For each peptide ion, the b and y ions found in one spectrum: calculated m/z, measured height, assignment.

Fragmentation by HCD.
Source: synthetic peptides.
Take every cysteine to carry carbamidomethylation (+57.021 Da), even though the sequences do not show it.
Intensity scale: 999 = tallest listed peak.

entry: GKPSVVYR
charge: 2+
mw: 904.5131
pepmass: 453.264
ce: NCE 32
peaks:
  - [175.119, 170, "y1"]
  - [186.124, 160, "b2"]
  - [338.182, 30, "y2"]
  - [360.706, 260, "y6^2+"]
  - [424.753, 20, "y7^2+"]
  - [437.251, 90, "y3"]
  - [536.319, 140, "y4"]
  - [623.351, 320, "y5"]
  - [720.404, 999, "y6"]

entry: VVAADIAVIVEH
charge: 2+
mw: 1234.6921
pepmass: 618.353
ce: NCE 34
peaks:
  - [156.077, 599, "y1"]
  - [199.144, 999, "b2"]
  - [270.181, 410, "b3"]
  - [285.119, 300, "y2"]
  - [341.218, 40, "b4"]
  - [384.188, 430, "y3"]
  - [456.245, 90, "b5"]
  - [497.272, 370, "y4"]
  - [569.329, 50, "b6"]
  - [596.340, 220, "y5"]
  - [640.366, 80, "b7"]
  - [667.377, 320, "y6"]
  - [780.461, 120, "y7"]
  - [895.488, 170, "y8"]
  - [966.525, 160, "y9"]
  - [1037.563, 380, "y10"]
  - [1136.631, 30, "y11"]

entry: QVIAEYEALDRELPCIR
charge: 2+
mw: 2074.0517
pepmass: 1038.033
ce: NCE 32
peaks:
  - [175.119, 999, "y1"]
  - [228.134, 411, "b2"]
  - [288.203, 176, "y2"]
  - [341.218, 176, "b3"]
  - [412.255, 235, "b4"]
  - [541.298, 176, "b5"]
  - [545.286, 588, "y4"]
  - [621.835, 764, "y10^2+"]
  - [658.370, 588, "y5"]
  - [767.888, 999, "y12^2+"]
  - [787.413, 294, "y6"]
  - [832.409, 176, "y13^2+"]
  - [867.928, 118, "y14^2+"]
  - [904.441, 176, "b8"]
  - [924.470, 176, "y15^2+"]
  - [943.514, 764, "y7"]
  - [1132.552, 235, "b10"]
  - [1417.696, 176, "b12"]
  - [1530.780, 294, "b13"]
  - [1900.947, 118, "b16"]

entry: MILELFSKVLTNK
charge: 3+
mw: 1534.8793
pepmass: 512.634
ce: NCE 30
peaks:
  - [147.113, 120, "y1"]
  - [245.132, 260, "b2"]
  - [261.156, 80, "y2"]
  - [358.216, 20, "b3"]
  - [362.203, 100, "y3"]
  - [395.245, 20, "y7^2+"]
  - [468.779, 50, "y8^2+"]
  - [475.287, 110, "y4"]
  - [525.321, 260, "y9^2+"]
  - [574.356, 120, "y5"]
  - [589.843, 270, "y10^2+"]
  - [638.373, 20, "b11^2+"]
  - [646.385, 999, "y11^2+"]
  - [702.451, 70, "y6"]
  - [702.927, 270, "y12^2+"]
  - [789.483, 210, "y7"]
  - [936.551, 240, "y8"]
  - [1049.635, 150, "y9"]
  - [1178.678, 30, "y10"]

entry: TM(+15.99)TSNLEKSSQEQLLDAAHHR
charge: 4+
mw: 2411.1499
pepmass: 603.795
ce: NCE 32
peaks:
  - [175.119, 350, "y1"]
  - [225.122, 125, "y3^2+"]
  - [249.090, 450, "b2"]
  - [260.641, 50, "y4^2+"]
  - [296.159, 225, "y5^2+"]
  - [312.178, 275, "y2"]
  - [350.138, 75, "b3"]
  - [353.673, 125, "y6^2+"]
  - [410.215, 200, "y7^2+"]
  - [449.237, 300, "y3"]
  - [466.757, 100, "y8^2+"]
  - [520.274, 275, "y4"]
  - [530.786, 50, "y9^2+"]
  - [540.613, 50, "y14^3+"]
  - [548.253, 50, "b10^2+"]
  - [551.213, 50, "b5"]
  - [591.311, 425, "y5"]
  - [595.307, 375, "y10^2+"]
  - [621.322, 125, "y16^3+"]
  - [659.337, 175, "y11^2+"]
  - [664.297, 100, "b6"]
  - [676.804, 100, "b12^2+"]
  - [706.338, 999, "y6"]
  - [722.030, 575, "y19^3+"]
  - [740.833, 75, "b13^2+"]
  - [746.369, 425, "y13^2+"]
  - [771.041, 75, "y20^3+"]
  - [793.340, 50, "b7"]
  - [810.416, 225, "y14^2+"]
  - [819.422, 649, "y7"]
  - [874.937, 100, "y15^2+"]
  - [932.506, 250, "y8"]
  - [988.501, 50, "y17^2+"]
  - [1032.017, 50, "y18^2+"]